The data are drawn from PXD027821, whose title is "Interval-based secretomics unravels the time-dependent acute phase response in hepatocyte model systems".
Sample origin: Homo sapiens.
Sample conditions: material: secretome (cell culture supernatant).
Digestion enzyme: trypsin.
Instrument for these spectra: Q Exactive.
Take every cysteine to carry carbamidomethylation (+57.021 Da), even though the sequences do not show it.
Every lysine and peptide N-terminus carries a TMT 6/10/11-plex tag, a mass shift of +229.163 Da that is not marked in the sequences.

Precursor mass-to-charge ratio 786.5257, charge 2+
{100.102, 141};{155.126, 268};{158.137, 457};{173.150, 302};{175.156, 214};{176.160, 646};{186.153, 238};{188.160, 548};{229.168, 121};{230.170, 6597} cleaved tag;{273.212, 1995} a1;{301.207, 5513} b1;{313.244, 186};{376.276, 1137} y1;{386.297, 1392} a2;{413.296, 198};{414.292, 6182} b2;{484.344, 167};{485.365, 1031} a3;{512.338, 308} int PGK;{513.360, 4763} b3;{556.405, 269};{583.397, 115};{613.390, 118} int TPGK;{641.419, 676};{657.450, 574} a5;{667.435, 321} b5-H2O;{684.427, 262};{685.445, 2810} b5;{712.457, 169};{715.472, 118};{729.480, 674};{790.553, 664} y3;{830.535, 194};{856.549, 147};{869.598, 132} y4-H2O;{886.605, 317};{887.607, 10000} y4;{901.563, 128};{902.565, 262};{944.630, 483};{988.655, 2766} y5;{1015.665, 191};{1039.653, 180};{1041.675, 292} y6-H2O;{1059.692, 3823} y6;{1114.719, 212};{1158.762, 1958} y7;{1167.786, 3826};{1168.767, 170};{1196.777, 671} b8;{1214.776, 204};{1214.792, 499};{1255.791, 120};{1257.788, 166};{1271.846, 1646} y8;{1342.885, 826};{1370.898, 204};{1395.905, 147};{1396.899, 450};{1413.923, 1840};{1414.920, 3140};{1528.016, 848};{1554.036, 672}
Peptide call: ALVATPGKK
P(correct): 99%
Molecular formula: C64[13C]12H133N14[15N]3O17 | Theoretical neutral mass: 1571.0379 Da | Matched intensity: 72% | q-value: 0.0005 | Source protein: Nucleolin (NCL, P19338) | Protein positions: 117-125 | Residues whose order the peaks leave open: G7-K8